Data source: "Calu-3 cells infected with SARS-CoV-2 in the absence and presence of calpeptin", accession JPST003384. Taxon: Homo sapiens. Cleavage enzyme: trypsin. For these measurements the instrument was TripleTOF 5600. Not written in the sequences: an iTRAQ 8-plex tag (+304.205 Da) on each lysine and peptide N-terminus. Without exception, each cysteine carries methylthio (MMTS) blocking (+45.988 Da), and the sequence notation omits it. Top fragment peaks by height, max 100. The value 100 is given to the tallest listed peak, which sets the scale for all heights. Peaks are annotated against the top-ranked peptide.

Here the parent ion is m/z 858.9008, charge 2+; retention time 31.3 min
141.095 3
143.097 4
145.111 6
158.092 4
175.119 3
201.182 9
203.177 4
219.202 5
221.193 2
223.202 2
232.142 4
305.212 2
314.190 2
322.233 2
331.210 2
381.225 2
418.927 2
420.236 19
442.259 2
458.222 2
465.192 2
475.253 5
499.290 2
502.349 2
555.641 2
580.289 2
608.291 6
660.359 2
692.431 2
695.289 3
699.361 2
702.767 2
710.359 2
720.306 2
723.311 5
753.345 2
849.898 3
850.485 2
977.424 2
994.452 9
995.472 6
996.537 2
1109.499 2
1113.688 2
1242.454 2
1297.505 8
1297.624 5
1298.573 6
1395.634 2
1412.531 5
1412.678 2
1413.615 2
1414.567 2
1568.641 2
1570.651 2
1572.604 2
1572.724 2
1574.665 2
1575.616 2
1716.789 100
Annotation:
  175.12 y(1)
  232.14 y(2)
  331.21 y(3)
  475.25 y(5)
  994.45 y(10)
  1109.50 y(11)
  420.24 b(1)
  608.29 b(3)
  158.09 y(1)-17
  849.90 parent-18^2
  1716.79 parent
  305.21 tag ion
What it could be:
1. DGMDNQGGYGSVGR (0.99)
Elemental formula: C62[13C]7H109N22[15N]O26S | Error: +1.8 ppm | Matched intensity: 55% | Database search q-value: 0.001 | Source protein: Heterogeneous nuclear ribonucleoprotein H3 (HNRNPH3, P31942) | Position in protein: 288-301 | Observed mass: 1715.787 Da | Order not fixed by the main ion series: G2-M3, N5-Y9, G10-S11